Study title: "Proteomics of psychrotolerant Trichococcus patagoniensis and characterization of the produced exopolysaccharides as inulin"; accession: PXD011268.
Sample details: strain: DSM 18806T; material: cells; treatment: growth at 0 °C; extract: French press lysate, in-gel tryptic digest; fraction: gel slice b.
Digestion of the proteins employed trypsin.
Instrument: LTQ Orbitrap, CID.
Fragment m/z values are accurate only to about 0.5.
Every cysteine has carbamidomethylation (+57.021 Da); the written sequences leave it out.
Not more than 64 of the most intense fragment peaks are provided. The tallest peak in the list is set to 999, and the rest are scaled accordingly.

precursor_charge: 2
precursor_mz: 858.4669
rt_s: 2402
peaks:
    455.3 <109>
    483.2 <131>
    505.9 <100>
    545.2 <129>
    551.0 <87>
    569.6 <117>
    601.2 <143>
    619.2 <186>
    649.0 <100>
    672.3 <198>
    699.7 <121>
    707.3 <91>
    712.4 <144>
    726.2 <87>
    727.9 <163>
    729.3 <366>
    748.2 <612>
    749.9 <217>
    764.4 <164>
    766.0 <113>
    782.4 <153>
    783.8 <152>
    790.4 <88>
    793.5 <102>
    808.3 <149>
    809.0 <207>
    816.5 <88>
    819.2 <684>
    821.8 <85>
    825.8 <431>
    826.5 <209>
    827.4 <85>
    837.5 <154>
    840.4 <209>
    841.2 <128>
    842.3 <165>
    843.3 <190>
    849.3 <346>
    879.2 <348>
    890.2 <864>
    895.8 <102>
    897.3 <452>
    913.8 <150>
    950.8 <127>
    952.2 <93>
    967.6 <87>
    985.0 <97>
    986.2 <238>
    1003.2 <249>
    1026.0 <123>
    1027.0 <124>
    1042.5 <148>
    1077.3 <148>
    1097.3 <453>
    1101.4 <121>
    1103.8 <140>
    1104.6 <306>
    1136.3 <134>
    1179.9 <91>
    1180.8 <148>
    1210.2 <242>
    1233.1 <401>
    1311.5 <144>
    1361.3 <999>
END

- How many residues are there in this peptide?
  The peptide has 16 residues.

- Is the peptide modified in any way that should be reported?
  No reportable modification.

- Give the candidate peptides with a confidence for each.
  LGAIQETLAAEITEEK
ID confidence: secure

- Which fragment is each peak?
  483.2 b5, 505.9 y4, 619.2 y5, 748.2 y6, 808.3 b8-H2O, 819.2 y7, 849.3 p-H2O++, 879.2 b9-H2O, 890.2 y8, 897.3 b9, 1003.2 y9, 1097.3 b11, 1104.6 y10, 1311.5 b13, 1361.3 y12

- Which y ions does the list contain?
  y4, y5, y6, y7, y8, y9, y10 and y12.

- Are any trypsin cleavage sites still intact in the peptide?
  Count: 0.

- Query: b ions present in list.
  b5, b9, b11 and b13.